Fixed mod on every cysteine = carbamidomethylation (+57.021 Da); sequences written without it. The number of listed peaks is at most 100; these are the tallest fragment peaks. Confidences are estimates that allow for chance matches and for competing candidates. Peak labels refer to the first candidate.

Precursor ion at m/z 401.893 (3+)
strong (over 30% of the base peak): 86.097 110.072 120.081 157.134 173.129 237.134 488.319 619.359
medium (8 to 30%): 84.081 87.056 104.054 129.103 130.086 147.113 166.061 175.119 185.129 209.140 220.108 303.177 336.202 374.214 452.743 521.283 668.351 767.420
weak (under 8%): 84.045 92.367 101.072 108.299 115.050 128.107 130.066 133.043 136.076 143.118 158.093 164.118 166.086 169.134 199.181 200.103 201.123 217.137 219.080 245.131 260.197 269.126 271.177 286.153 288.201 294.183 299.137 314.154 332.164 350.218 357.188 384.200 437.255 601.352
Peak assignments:
175.119 → y1
303.177 → y2
374.214 → y3
521.283 → y4
668.351 → y5
767.420 → y6
452.743 → y7^2+
201.123 → b2
437.255 → b4
158.093 → y1-NH3
286.153 → y2-NH3
357.188 → y3-NH3
173.129 → a2
200.103 → AQ internal
209.140 → VH-CO internal
237.134 → VH internal
336.202 → VHV internal
350.218 → LVH internal
84.045 → immonium Q-NH3
86.097 → immonium L/I
101.072 → immonium Q
110.072 → immonium H
120.081 → immonium F
Best candidate: SLVHVFFAQR
Chance of being right: 0.99
Calculated monoisotopic mass: 1202.6560 Da; Explained intensity: 61%; Cleavages seen: 8 of 9; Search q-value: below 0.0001; Precursor neutral mass: 1202.657 Da; Order not shown by the fragments: S1-L2

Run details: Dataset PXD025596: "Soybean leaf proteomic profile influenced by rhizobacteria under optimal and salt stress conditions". Organism: Glycine max. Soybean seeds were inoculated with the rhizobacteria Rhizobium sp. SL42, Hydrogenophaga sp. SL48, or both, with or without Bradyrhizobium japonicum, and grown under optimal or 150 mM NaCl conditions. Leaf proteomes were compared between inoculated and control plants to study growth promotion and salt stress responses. Proteins were proteolysed with trypsin. Instrument of acquisition: Q Exactive HF.